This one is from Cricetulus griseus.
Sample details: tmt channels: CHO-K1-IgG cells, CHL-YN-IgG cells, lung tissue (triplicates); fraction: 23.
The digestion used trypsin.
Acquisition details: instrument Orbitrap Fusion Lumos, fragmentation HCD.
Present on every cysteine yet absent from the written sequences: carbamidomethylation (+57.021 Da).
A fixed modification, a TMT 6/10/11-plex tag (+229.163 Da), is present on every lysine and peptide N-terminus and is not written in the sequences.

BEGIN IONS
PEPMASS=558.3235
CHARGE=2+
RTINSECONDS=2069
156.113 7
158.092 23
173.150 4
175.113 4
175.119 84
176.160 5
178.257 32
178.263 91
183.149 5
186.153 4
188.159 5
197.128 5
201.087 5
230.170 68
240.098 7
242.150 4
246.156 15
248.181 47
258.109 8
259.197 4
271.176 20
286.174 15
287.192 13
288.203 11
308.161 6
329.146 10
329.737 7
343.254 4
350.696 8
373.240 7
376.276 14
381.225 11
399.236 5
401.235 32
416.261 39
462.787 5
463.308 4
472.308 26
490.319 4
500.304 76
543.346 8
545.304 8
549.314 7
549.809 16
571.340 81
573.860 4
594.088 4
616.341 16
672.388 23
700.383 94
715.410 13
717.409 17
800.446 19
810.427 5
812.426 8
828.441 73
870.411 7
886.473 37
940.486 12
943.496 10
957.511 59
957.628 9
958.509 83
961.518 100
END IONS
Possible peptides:
  GNVAEQLR, probability 99%
Monoisotopic mass: 1114.6298 Da; Intensity explained: 56%; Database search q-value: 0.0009; Source protein: Prostaglandin reductase 2 (Ptgr2, A0A9J7G261); Position in protein: 244-251; Organism: Cricetulus griseus; Stretches of unproven order: none
Ions assigned: 700.383 [b5]; 175.119 [y1]; 571.340 [b4]; 500.304 [b3]; 828.441 [b6]; 230.170 [cleaved tag]; 416.261 [y3]; 401.235 [b2]; 472.308 [a3]; 672.388 [a5]; 158.092 [y1-NH3]; 271.176 [y2-NH3]; 800.446 [a6]; 616.341 [y5]; 549.809 [parent-NH3++]; 287.192 [b1]; 715.410 [y6]; 288.203 [y2]; 329.146 [AEQ internal]; 543.346 [a4]; 812.426 [y7-NH3]; 545.304 [y4]; 258.109 [EQ internal]; 240.098 [EQ-H2O internal]; 373.240 [a2]; 549.314 [parent-H2O++]; 399.236 [y3-NH3]; 201.087 [AE internal]; 810.427 [b6-H2O]; 259.197 [a1]; 242.150 [QL internal]